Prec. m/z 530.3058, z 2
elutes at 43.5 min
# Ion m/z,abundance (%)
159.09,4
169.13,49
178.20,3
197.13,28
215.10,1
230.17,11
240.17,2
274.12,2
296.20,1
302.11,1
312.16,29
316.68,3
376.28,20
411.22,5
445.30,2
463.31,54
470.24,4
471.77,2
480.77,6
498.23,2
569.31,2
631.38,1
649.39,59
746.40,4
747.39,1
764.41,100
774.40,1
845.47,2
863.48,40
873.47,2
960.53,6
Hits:
- VPVDWSK[TMT6plex] 99%
Modified residues: a TMT 6/10/11-plex tag on K7; Elemental formula: C47[13C]4H79N10[15N]O13; Calculated mass: 1058.5963 Da; Mass error: +0.7 ppm; Explained intensity: 96%; Protein match: Plastin-3 (Pls3, Q99K51); Protein positions: 438-444; Precursor neutral mass: 1058.597 Da; Order not fixed by the main ion series: none
Ions assigned: 376.28 y1 | 463.31 y2 | 649.39 y3 | 764.41 y4 | 863.48 y5 | 960.53 y6 | 480.77 y6(2+) | 197.13 b2 | 296.20 b3 | 411.22 b4 | 445.30 y2-18 | 631.38 y3-18 | 746.40 y4-18 | 747.39 y4-17 | 845.47 y5-18 | 471.77 y6-18(2+) | 169.13 a2 | 215.10 VD internal | 274.12 WS internal | 302.11 DW internal | 312.16 PVD internal | 498.23 PVDW internal | 159.09 imm(W) | 230.17 whole tag

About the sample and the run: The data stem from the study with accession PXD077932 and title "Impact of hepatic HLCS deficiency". Organism of origin: Mus musculus. Experimental condition: run type: fraction series; material: liver; genotype: Hlcs floxed; time: 24 h fasted; tmt mix: eGFP-injected control and iCre-injected Hlcs liver knockout; fraction: 14. Protein digestion was performed with trypsin. Fragmentation by HCD; spectra measured on Orbitrap Fusion Lumos.